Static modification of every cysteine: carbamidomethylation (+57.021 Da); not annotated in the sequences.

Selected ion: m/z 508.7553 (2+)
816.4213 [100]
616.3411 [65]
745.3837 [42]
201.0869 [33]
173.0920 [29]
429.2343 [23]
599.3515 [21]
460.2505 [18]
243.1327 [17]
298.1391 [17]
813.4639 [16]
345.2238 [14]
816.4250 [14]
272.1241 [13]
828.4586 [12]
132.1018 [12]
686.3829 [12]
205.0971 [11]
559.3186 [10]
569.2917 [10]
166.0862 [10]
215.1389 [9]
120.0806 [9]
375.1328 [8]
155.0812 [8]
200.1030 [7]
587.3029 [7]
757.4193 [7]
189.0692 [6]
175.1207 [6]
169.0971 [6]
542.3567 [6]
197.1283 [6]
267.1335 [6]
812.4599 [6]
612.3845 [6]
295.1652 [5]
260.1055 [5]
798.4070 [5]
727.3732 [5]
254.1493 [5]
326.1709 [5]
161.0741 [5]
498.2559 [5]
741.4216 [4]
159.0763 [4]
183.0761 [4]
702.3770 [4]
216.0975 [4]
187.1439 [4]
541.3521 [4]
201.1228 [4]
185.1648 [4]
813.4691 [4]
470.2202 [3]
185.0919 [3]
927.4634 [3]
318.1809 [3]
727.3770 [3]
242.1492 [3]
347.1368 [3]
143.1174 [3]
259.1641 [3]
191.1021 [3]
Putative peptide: AEAEGVDAVR (secure, 99%)
Formula: C41H69N13O17
Precursor mass error: +2.6 ppm
Explained intensity: 48%
Bonds covered: 7 of 9
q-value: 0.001
From protein: Phosphoribosylformylglycinamidine synthase subunit PurL (purL, A0A2I1HY97)
Measured neutral mass: 1015.496 Da
Fragment annotation:
816.4213 [100] <y8>
616.3411 [65] <y6>
745.3837 [42] <y7>
201.0869 [33] <b2>
173.0920 [29] <a2>
429.2343 [23] <unassigned>
599.3515 [21] <unassigned>
460.2505 [18] <y4>
243.1327 [17] <unassigned>
298.1391 [17] <unassigned>
813.4639 [16] <unassigned>
345.2238 [14] <y3>
816.4250 [14] <unassigned>
272.1241 [13] <b3>
828.4586 [12] <unassigned>
132.1018 [12] <unassigned>
686.3829 [12] <unassigned>
205.0971 [11] <unassigned>
559.3186 [10] <y5>
569.2917 [10] <unassigned>
166.0862 [10] <unassigned>
215.1389 [9] <unassigned>
120.0806 [9] <unassigned>
375.1328 [8] <unassigned>
155.0812 [8] <unassigned>
200.1030 [7] <unassigned>
587.3029 [7] <unassigned>
757.4193 [7] <unassigned>
189.0692 [6] <unassigned>
175.1207 [6] <y1>
169.0971 [6] <unassigned>
542.3567 [6] <unassigned>
197.1283 [6] <unassigned>
267.1335 [6] <unassigned>
812.4599 [6] <unassigned>
612.3845 [6] <unassigned>
295.1652 [5] <unassigned>
260.1055 [5] <unassigned>
798.4070 [5] <y8-H2O>
727.3732 [5] <y7-H2O>
254.1493 [5] <unassigned>
326.1709 [5] <unassigned>
161.0741 [5] <unassigned>
498.2559 [5] <unassigned>
741.4216 [4] <unassigned>
159.0763 [4] <unassigned>
183.0761 [4] <b2-H2O>
702.3770 [4] <unassigned>
216.0975 [4] <unassigned>
187.1439 [4] <unassigned>
541.3521 [4] <unassigned>
201.1228 [4] <unassigned>
185.1648 [4] <unassigned>
813.4691 [4] <unassigned>
470.2202 [3] <unassigned>
185.0919 [3] <unassigned>
927.4634 [3] <unassigned>
318.1809 [3] <unassigned>
727.3770 [3] <unassigned>
242.1492 [3] <unassigned>
347.1368 [3] <unassigned>
143.1174 [3] <unassigned>
259.1641 [3] <unassigned>
191.1021 [3] <unassigned>

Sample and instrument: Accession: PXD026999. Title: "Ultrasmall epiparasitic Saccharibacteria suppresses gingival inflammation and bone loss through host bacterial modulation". The specimen is from Schaalia odontolytica. The study asks how association with the ultrasmall epibiont Saccharibacteria (TM7) changes its host bacterium Schaalia odontolytica XH001 and its ability to induce periodontal inflammation. Cell wall proteomes of XH001 cultures with and without the TM7 epibiont (5 biological replicates each) were compared by nanoLC-MS/MS. The protease used was trypsin. Instrument: Orbitrap Fusion.